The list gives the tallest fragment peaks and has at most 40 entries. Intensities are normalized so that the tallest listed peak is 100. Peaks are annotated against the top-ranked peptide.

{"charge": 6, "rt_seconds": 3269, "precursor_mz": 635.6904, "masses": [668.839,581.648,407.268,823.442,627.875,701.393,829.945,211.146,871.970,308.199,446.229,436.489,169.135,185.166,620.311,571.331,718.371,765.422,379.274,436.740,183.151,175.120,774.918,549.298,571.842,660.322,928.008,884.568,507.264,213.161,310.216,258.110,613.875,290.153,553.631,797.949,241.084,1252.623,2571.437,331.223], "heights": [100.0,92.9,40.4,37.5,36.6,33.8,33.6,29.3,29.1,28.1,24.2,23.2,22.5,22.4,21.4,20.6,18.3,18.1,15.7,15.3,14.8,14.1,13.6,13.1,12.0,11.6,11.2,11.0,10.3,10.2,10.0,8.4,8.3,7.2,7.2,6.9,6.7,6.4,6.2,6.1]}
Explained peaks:
| m/z | ion |
|---|---|
| 175.120 | y1 |
| 331.223 | y2 |
| 507.264 | y8++ |
| 620.311 | y10++ |
| 668.839 | y11++ |
| 446.229 | y11+++ |
| 718.371 | y12++ |
| 774.918 | y13++ |
| 823.442 | y14++ |
| 549.298 | y14+++ |
| 871.970 | y15++ |
| 581.648 | y15+++ |
| 213.161 | b2 |
| 310.216 | b3 |
| 407.268 | b4 |
| 660.322 | y11-NH3++ |
| 185.166 | a2 |
| 379.274 | a4 |
| 183.151 | int(PL-CO) |
| 211.146 | int(PL) |
| 258.110 | int(QE) |
| 308.199 | int(PPL) |
Best match: LVPPLVPQRPAQGLM(ox)QEPVPPLVPPEHSELSERR
Probability correct: 0.90
Chemical formula: C170H278N48O49S | Monoisotopic mass: 3808.0458 Da | Error: +13.9 ppm | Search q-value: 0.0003 | From protein: Structure-specific endonuclease subunit SLX4 (SLX4, Q8IY92) | Protein positions: 550-583 | Measured neutral mass: 3808.099 Da

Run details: The biological material was derived from Homo sapiens. Experimental condition: strain: HEK293T; material: cells; treatment: mitomycin C; dose: 100 ng/ml; time: 24 h; extract: tandem affinity purification (streptavidin and S-protein beads). Protease: trypsin. Peptides were fragmented with HCD and the spectra were recorded on Q Exactive.